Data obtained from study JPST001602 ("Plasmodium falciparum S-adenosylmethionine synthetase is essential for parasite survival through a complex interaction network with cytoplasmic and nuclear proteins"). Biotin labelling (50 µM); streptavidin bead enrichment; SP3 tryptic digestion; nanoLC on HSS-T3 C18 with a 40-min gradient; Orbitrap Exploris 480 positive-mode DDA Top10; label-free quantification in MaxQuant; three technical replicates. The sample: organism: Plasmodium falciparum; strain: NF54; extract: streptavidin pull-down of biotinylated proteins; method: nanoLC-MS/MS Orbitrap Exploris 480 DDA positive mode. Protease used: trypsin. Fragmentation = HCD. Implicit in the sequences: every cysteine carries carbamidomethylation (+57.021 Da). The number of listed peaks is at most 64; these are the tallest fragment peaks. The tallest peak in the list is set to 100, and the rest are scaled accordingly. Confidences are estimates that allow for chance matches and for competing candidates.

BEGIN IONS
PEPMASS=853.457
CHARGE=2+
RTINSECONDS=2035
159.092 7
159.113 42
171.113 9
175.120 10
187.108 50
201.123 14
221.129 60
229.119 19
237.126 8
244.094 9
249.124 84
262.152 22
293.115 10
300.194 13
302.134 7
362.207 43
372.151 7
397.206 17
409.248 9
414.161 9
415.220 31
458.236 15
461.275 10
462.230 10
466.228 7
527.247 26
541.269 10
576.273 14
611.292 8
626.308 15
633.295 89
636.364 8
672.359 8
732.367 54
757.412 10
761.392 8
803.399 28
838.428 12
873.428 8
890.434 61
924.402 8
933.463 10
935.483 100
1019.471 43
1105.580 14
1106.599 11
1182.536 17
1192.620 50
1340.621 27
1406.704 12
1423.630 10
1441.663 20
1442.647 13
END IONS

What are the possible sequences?
1) SVLDVSGLPSDNIVYK (confidence 0.99)

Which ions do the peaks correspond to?
mz,ion
159.11,a2
187.11,b2
300.19,b3
302.13,internal DVS
397.21,b4-H2O
409.25,y3
414.16,internal PSDN
415.22,b4
527.25,internal PSDNI
636.36,y5
838.43,y7
935.48,y8
1105.58,y10
1192.62,y11
1406.70,y13

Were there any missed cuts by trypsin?
The peptide contains none.

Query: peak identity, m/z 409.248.
The peak at m/z 409.248 belongs to y3, i.e. the last 3 residues (VYK), charge 1+.

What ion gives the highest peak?
The peak at m/z 935.483 is y8: the last 8 residues (PSDNIVYK), charge 1+.

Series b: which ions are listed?
b2, b3 and b4.